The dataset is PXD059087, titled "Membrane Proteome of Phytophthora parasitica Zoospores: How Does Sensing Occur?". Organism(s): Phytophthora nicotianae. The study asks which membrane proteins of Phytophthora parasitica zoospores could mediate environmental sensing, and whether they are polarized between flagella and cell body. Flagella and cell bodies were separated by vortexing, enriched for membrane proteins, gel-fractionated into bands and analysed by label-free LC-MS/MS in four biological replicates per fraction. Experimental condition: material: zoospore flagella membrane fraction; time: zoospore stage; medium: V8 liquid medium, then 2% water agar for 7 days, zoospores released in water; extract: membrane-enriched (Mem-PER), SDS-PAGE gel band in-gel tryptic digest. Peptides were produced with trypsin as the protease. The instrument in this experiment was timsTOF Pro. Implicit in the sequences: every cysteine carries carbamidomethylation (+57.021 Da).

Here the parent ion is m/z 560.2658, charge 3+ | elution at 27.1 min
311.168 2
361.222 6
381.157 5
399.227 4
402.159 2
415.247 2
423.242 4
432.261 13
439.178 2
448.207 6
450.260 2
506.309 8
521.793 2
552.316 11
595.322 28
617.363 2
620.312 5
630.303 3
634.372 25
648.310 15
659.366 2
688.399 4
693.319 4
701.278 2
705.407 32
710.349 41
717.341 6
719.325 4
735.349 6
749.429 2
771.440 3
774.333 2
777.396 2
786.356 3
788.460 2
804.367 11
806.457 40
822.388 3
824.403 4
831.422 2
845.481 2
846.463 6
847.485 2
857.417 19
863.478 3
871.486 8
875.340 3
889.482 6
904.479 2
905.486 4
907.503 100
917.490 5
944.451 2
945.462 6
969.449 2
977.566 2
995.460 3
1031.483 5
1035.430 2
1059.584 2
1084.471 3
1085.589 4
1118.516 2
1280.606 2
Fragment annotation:
y3 361.22
y4 432.26
y5 595.32
y6 710.35
y7 857.42
y8 944.45
y9 1031.48
b3 381.16
b6 648.31
b7 735.35
b8 822.39
b9 969.45
b10 1084.47
y6-NH3 693.32
b6-H2O 630.30
b7-H2O 717.34
b8-H2O 804.37
Proposed sequence: DHQGPLSSFDYASVR (confidence 99%)
Mods: none
Elemental formula: C73H107N21O25
Theoretical neutral mass: 1677.7747 Da
Backbone bonds with an ion: 8 of 14
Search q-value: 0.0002
Observed mass: 1677.776 Da